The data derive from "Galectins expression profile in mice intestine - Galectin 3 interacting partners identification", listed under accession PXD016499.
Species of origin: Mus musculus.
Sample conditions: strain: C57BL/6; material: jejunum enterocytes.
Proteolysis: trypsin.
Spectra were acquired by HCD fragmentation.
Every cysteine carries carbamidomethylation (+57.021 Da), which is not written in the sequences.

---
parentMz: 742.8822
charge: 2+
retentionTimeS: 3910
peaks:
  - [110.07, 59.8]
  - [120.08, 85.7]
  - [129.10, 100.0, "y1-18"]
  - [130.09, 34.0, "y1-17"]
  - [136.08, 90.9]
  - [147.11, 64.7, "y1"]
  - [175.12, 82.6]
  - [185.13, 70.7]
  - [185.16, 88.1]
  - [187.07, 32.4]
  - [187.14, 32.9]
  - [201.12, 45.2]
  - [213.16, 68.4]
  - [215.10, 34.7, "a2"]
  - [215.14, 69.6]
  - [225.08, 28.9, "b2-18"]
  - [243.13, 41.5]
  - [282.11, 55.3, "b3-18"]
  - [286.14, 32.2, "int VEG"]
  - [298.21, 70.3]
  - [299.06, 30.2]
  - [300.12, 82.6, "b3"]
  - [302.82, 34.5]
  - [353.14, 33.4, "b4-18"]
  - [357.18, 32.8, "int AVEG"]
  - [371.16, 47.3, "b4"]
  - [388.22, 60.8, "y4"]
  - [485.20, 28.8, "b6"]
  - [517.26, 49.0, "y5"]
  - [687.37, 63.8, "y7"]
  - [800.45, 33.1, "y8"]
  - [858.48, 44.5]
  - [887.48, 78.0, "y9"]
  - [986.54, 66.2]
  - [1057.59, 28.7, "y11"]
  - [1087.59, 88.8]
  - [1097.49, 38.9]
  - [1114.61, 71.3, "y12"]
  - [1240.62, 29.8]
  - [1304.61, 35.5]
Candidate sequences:
- (+42.01)-EAGAGGLSIAVEGPSK, 0.80
- another sequence or form, 0.20
Measured neutral mass: 1483.750 Da